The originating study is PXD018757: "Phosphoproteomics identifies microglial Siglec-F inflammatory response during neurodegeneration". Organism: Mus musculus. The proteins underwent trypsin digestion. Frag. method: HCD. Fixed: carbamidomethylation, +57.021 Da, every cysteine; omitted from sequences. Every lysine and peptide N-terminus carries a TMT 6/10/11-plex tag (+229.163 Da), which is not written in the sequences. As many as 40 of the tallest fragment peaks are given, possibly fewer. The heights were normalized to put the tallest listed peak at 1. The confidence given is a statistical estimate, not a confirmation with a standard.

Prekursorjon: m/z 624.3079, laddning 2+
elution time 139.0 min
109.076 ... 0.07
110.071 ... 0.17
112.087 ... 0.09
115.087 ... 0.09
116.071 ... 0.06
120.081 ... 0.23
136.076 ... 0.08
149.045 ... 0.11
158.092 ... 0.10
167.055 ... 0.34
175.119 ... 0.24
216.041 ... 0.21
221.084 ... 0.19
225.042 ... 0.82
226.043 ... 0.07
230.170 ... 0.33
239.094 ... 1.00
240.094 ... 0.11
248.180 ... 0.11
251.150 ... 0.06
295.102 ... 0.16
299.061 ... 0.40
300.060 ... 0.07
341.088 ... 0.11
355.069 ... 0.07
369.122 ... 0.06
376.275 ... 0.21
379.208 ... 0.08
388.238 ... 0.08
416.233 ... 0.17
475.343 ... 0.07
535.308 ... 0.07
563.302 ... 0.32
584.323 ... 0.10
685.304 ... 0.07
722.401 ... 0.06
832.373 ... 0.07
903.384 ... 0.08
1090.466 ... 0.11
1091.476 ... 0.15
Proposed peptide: GEFPY[Phospho]LGR, 99%
Formula: C52[13C]4H84N12[15N]O17P; Calculated mass: 1246.5950 Da; Precursor error: +5.0 ppm; Bond coverage: 4 of 7; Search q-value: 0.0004; Organism: Mus musculus; Precursor neutral mass: 1246.601 Da
Annotated peaks:
  112.087 imm. R-NH3
  120.081 imm. F
  136.076 imm. Y
  158.092 y1-NH3
  175.119 y1
  216.041 imm. Y(ph)
  230.170 whole tag
  388.238 a2
  416.233 b2
  535.308 a3
  563.302 b3
  685.304 y5
  832.373 y6
  903.384 b5